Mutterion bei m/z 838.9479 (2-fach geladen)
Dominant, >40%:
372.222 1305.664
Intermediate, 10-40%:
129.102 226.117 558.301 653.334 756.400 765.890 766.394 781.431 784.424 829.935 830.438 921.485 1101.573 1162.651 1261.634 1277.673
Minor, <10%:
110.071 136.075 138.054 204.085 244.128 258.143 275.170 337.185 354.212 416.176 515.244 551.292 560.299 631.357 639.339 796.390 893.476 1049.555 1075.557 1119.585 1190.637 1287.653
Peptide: DGKDVLRHPTWPQK
Confidence: near certain
Modifications: none
Calculated mass: 1675.8794 Da
Intensity explained: 87%
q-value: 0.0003
Protein match: Collagen alpha-1(XVIII) chain (COL18A1, P39060)
Protein positions: 1675-1688
Precursor neutral mass: 1675.881 Da
Residues the ladder does not order: G2-D4, P9-T10
Marked peaks: 110.071 = Imm-H, 129.102 = y1-H2O, 226.117 = int. PQ, 244.128 = int. KD, 258.143 = y2-NH3, 275.170 = y2, 354.212 = y3-H2O, 372.222 = y3, 416.176 = b4, 515.244 = b5, 551.292 = b10-H2O++, 558.301 = y4, 560.299 = b10++, 631.357 = y10++, 653.334 = b11++, 756.400 = y6, 765.890 = b13++, 766.394 = b13++ M+1, 781.431 = y13++, 784.424 = b7, 829.935 = prec-H2O++, 830.438 = prec-NH3++, 921.485 = b8, 1049.555 = y8, 1101.573 = b10-H2O, 1119.585 = b10, 1162.651 = y9, 1277.673 = a11, 1287.653 = b11-H2O, 1305.664 = b11

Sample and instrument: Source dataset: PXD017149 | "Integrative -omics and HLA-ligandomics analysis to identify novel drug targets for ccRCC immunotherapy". This one is from Homo sapiens. Sample conditions: material: tumor tissue; clinical group: clear cell renal cell carcinoma; extract: HLA class II peptides (Tü39 and L243 immunoprecipitation). Digestion enzyme: none used. Instrument: LTQ Orbitrap; fragmentation: HCD.